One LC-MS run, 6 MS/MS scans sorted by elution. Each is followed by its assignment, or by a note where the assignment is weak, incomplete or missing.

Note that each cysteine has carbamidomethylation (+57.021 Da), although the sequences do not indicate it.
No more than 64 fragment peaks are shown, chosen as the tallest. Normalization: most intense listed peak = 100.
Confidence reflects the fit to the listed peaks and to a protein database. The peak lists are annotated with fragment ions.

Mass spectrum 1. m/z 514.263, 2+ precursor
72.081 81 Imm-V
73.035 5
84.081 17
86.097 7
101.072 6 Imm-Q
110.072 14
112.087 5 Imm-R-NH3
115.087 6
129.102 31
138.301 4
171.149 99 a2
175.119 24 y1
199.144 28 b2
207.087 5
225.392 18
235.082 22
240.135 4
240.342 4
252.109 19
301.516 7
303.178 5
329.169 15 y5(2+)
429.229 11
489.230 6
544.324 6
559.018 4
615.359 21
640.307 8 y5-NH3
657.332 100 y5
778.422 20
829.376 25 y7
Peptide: VVGDPQQER
Probability correct: 0.50

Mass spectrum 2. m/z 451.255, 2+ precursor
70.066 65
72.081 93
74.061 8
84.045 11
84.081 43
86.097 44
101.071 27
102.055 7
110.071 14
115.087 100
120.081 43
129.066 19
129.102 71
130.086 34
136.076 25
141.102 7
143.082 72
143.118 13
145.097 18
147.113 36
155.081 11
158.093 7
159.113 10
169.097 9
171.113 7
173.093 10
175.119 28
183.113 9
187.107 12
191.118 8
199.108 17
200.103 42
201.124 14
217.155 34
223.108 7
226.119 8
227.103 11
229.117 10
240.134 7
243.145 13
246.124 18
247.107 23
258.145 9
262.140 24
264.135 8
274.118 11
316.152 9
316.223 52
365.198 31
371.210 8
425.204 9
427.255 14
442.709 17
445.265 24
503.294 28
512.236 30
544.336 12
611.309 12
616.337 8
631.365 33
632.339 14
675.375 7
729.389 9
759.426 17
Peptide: unidentified

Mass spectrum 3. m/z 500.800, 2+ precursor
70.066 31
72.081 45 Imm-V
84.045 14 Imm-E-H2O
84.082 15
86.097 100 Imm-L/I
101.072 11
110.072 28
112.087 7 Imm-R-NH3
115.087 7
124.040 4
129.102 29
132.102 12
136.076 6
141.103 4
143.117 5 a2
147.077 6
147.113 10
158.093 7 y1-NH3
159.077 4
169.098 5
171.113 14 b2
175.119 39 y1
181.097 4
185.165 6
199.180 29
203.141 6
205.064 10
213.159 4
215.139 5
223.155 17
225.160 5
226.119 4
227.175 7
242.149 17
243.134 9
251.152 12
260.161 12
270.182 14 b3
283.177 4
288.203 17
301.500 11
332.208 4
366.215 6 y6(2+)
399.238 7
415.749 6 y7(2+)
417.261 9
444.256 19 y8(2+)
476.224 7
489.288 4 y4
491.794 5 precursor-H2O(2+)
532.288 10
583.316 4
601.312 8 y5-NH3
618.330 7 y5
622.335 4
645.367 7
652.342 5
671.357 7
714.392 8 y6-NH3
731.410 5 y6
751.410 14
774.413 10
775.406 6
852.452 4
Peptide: IGVLEASRR
Probability correct: 0.90
Theoretical neutral mass: 999.5825 Da; Bond coverage: 6 of 8; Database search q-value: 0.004

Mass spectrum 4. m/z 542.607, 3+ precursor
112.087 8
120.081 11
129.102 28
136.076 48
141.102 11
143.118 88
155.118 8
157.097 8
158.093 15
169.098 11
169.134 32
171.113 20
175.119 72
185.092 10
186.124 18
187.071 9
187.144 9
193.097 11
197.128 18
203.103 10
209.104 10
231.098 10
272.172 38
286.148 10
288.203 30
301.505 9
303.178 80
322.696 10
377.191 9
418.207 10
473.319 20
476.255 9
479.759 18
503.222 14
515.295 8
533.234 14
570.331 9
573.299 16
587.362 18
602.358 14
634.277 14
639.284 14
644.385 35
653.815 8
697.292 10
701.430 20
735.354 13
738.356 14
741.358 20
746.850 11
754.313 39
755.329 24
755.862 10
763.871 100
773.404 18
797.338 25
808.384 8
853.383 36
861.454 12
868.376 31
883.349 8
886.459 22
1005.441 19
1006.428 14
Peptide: no reliable match

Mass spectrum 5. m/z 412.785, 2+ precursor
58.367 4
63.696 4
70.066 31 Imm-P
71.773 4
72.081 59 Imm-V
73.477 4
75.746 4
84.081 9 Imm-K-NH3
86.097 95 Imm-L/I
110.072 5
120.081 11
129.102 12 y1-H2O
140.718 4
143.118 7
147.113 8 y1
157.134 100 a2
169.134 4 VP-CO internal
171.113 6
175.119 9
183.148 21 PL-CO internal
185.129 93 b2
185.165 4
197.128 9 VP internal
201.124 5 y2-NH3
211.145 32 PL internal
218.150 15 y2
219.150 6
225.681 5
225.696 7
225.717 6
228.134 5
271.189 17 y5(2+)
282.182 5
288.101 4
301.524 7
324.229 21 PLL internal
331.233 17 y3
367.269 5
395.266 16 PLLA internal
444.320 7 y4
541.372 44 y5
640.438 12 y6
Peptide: ALVPLLAK
Probability correct: 0.95
Theoretical neutral mass: 823.5531 Da; Bond coverage: 6 of 7; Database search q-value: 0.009

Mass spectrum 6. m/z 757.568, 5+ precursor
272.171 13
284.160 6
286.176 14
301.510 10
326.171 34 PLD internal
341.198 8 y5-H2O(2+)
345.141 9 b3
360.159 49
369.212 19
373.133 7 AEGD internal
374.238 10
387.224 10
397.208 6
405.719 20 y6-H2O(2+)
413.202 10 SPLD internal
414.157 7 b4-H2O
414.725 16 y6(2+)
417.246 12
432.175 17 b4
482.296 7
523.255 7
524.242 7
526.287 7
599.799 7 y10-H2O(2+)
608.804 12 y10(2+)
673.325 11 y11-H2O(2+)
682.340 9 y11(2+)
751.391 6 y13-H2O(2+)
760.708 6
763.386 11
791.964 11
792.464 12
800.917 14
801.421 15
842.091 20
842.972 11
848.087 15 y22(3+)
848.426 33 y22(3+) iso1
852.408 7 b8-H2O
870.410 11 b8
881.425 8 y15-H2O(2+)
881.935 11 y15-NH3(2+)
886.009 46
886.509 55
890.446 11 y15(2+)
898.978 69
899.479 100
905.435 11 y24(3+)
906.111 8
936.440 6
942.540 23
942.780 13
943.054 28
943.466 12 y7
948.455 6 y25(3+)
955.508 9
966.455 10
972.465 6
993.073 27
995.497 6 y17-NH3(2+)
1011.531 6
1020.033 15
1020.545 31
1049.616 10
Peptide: SEQSPLDLAEGDPFGPHNLPYGVFTTADEPDRRR
Probability correct: 0.90
Theoretical neutral mass: 3782.7925 Da; Bond coverage: 11 of 33; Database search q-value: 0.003

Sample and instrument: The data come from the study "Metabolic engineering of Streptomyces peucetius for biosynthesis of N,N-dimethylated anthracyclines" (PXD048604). Organism(s): Streptomyces peucetius subsp. caesius. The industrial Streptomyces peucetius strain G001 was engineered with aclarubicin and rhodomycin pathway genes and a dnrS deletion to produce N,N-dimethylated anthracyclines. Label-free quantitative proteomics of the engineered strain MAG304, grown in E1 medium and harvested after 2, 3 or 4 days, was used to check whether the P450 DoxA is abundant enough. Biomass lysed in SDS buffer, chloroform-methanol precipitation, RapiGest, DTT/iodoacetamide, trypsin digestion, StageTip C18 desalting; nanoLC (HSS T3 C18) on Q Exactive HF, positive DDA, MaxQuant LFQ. Digestion enzyme: trypsin. These are HCD spectra acquired on Q Exactive HF.